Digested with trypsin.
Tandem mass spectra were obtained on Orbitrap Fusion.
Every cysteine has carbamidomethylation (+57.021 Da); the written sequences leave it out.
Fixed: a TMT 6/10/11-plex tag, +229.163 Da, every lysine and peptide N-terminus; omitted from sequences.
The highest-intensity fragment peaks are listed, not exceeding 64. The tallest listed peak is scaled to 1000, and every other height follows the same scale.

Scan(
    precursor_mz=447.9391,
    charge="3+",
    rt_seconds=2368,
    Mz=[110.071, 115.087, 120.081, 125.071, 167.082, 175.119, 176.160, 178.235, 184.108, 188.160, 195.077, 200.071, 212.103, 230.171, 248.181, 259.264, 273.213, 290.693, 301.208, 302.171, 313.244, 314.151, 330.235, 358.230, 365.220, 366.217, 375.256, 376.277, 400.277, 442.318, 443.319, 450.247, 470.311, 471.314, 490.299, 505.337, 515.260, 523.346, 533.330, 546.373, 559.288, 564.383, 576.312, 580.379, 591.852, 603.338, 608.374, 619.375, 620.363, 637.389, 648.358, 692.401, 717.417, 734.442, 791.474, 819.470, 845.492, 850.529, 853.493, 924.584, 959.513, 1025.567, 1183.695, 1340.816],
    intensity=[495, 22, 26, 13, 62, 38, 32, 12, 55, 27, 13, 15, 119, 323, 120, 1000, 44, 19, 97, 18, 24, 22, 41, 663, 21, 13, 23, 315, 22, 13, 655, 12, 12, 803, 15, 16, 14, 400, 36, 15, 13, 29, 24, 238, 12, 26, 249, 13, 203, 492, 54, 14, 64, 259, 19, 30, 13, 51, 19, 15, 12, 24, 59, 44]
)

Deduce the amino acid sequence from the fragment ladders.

The precursor's neutral mass is 1340.795 Da, given m/z 447.9391 and charge 3+.

Starting from water plus a proton (19.018), the y series reads from the C-terminus:
y1 376.277: +357.259 = K(+229.16)
y2 523.346: +147.069 = F
y3 637.389: +114.043 = N
y4 734.442: +97.053 = P
Taking the last y ion from MH+ leaves 607.36 = unidentified residues

The b series is read from the N-terminus and starts from a proton (1.007):
b1 301.208: +300.201 = A with the terminal +229.16
b2 358.230: +57.022 = G
b3 471.314: +113.084 = L/I
b4 608.374: +137.060 = H
b6 819.470: +211.096 = tentatively N + P, order unknown
What remains between the final b ion and the whole peptide (MH+, less water)? 504.32 = tentatively F + K(+229.16), order unknown

Peptide matched to the spectrum: AGIHPNFK, computed mass 1340.797 Da. The steps do not tell L from I, so the letters chosen there are not shown by the ladders.

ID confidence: 0.99
Peak assignments:
ion	m/z
Imm-H	110.071
Imm-F	120.081
PN-CO internal	184.108
PN internal	212.103
cleaved tag	230.171
a1	273.213
b1	301.208
a2	330.235
b2	358.230
y1	376.277
a3	443.319
b3	471.314
y2-H2O	505.337
y2	523.346
a4	580.379
b4	608.374
y3-H2O	619.375
y3-NH3	620.363
y3	637.389
y4-NH3	717.417
y4	734.442
a6	791.474
b6	819.470